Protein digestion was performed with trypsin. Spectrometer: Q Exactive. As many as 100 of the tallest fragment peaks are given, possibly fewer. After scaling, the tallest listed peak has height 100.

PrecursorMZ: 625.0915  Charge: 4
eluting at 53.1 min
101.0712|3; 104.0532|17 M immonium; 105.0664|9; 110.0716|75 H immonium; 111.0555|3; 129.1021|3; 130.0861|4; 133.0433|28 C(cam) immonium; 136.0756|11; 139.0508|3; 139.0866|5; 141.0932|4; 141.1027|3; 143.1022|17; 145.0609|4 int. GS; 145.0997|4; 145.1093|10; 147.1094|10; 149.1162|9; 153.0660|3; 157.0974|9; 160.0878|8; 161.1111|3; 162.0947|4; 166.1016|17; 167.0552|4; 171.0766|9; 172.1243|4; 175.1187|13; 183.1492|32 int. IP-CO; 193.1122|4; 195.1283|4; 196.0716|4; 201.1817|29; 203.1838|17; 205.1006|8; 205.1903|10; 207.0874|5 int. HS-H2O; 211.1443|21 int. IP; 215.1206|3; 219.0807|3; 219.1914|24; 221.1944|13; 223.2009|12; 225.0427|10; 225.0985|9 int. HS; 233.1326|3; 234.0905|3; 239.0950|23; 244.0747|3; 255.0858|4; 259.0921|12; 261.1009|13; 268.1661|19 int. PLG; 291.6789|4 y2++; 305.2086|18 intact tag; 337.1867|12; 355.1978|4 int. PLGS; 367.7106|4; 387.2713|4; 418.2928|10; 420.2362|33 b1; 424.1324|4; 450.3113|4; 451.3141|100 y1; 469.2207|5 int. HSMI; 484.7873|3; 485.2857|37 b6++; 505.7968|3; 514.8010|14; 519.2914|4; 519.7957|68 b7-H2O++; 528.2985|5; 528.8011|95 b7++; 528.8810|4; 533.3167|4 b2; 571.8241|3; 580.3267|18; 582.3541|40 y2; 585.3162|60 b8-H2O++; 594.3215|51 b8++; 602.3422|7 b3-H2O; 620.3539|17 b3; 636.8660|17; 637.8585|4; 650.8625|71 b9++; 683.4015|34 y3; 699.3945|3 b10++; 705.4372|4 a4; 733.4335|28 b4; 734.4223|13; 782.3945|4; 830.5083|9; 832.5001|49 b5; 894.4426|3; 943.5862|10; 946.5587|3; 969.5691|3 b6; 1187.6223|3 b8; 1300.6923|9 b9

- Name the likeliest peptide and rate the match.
  1. (+304.21)-DISLVHSMIPLGSC(+57.02)TMK(+304.21) (0.99)

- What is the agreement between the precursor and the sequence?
  The error is +0.2 ppm, given a calculated m/z of 625.0914.